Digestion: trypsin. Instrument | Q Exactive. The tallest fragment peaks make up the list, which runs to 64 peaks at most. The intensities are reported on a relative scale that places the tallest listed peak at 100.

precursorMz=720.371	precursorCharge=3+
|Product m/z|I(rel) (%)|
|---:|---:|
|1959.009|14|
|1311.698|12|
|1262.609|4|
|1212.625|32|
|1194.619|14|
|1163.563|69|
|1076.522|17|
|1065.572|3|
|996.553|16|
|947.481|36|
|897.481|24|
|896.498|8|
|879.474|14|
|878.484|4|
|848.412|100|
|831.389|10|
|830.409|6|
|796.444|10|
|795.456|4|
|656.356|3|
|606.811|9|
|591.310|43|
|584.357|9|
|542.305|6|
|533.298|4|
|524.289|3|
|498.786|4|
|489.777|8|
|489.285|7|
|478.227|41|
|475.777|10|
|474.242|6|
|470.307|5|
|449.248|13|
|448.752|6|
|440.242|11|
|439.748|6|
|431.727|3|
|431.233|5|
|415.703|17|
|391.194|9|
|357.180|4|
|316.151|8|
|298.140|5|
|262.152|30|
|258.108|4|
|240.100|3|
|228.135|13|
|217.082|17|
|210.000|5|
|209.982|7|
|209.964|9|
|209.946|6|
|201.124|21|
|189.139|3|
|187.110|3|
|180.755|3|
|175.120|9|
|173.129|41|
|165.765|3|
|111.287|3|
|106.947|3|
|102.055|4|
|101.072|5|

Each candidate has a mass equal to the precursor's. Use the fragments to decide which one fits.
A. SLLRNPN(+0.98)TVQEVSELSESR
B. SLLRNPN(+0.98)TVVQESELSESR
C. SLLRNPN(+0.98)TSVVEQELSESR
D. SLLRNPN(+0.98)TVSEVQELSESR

D - SLLRNPN(+0.98)TVSEVQELSESR. The b and y ions that match come to 16 for A, 16 for B, 17 for C and 24 for D.

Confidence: 0.85
Could also be: SLLRN(+0.98)PNTVSEVQELSESR (0.05)
Ions assigned (top candidate):
101.07: immonium Q
102.06: immonium E
173.13: a2+
175.12: y1+
187.11: internal VS
201.12: b2+
217.08: internal N(+0.98)T
228.14: internal VQ
240.10: internal QE-H2O
258.11: internal QE
262.15: y2+
298.14: internal N(+0.98)TV-H2O
316.15: internal N(+0.98)TV
357.18: internal EVQ
391.19: y3+
415.70: y7-H2O++
440.24: b8-H2O++
449.25: b8++
470.31: b4+
474.24: y8++
478.23: y4+
489.78: b9-H2O++
498.79: b9++
533.30: b10-H2O++
584.36: b5+
591.31: y5+
606.81: b11++
656.36: b12++
796.44: b7+
830.41: y7-H2O+
831.39: y7-NH3+
848.41: y7+
879.47: b8-H2O+
897.48: b8+
947.48: y8+
996.55: b9+
1065.57: b10-H2O+
1076.52: y9+
1163.56: y10+
1194.62: b11-H2O+
1212.63: b11+
1262.61: y11+
1311.70: b12+
1959.01: y17+